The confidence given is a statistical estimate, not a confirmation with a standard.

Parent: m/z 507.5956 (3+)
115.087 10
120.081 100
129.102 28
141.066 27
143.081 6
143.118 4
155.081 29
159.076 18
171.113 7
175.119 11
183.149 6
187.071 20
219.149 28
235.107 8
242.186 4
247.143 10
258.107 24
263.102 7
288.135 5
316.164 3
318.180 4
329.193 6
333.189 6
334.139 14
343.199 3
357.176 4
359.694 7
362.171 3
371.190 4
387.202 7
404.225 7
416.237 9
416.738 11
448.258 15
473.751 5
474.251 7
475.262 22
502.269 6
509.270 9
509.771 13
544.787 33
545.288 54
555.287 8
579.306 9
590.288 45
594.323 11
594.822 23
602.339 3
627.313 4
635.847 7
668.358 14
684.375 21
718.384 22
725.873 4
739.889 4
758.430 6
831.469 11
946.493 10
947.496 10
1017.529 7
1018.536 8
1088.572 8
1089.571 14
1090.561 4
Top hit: ADFVAADLKDAASAR
Conf.: near certain
Modifications: none | Molecular formula: C65H105N19O23 | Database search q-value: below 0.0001 | Protein match: Short-chain dehydrogenase/reductase SDR (RAM_10280, A0A9R0NTZ2) | Position in protein: 47-61
Ions assigned: internal AA-CO at 115.087; immonium F at 120.081; internal AA at 143.081; internal VA-CO at 143.118; a(2)+ at 159.076; internal VA at 171.113; y(1)+ at 175.119; b(2)+ at 187.071; internal FV-CO at 219.149; internal DF-CO at 235.107; internal LK at 242.186; internal FV at 247.143; internal AAD at 258.107; internal DF at 263.102; y(3)-NH3+ at 316.164; internal FVA at 318.180; y(3)+ at 333.189; b(3)+ at 334.139; internal VAAD at 357.176; y(7)++ at 359.694; internal DFV at 362.171; internal AADL at 371.190; y(4)-NH3+ at 387.202; y(4)+ at 404.225; y(8)++ at 416.237; y(9)++ at 473.751; y(5)+ at 475.262; y(10)++ at 509.270; y(11)++ at 544.787; y(6)+ at 590.288; y(12)++ at 594.323; y(7)+ at 718.384; y(8)+ at 831.469; y(9)+ at 946.493; y(9)+ 13C at 947.496; y(10)+ at 1017.529; y(10)+ 13C at 1018.536; y(11)+ at 1088.572

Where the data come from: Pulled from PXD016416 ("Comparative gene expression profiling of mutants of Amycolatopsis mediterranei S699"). Taxon: Amycolatopsis mediterranei S699. Conditions of this sample: material: cells. Proteins were cut into peptides with trypsin. Data were collected on Q Exactive.